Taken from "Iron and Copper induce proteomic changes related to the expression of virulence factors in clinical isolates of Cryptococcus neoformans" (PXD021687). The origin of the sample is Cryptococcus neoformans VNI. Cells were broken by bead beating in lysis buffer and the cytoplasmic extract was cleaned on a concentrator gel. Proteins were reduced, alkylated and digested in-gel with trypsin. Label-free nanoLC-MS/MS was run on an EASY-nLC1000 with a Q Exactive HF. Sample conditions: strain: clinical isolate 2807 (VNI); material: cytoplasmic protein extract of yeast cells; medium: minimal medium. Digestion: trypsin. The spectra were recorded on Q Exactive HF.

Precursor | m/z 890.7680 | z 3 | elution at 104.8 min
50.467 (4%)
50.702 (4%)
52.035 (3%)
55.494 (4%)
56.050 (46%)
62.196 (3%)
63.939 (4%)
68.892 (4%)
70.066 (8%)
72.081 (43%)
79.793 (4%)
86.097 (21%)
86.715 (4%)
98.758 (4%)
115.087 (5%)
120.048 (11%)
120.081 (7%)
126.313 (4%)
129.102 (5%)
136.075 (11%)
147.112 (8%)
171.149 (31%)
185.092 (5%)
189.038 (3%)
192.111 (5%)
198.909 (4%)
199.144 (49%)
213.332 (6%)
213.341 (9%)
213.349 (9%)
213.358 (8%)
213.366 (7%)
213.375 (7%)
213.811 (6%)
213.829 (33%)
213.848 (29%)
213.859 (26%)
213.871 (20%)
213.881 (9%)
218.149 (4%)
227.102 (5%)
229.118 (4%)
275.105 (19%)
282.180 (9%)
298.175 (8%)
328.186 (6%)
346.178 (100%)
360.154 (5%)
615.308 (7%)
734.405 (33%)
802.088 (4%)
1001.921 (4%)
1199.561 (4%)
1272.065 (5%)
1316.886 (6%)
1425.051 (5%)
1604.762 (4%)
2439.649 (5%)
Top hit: VVM[Oxidation]PDFLVGNYATPEMFKPGNEAK, 50%; alternatively VVMPDFLVGNYATPEM[Oxidation]FKPGNEAK, 5%
Localization is not certain.
Precursor neutral mass: 2669.282 Da
Identified fragments under the best match: 70.066 Imm-P, 72.081 Imm-V, 86.097 Imm-L/I, 120.081 Imm-F, 129.102 y1-H2O, 136.075 Imm-Y, 147.112 y1, 171.149 a2, 199.144 b2, 218.149 y2, 227.102 internal PE, 282.180 b3-CH4SO, 346.178 b3, 360.154 internal PDF, 615.308 y6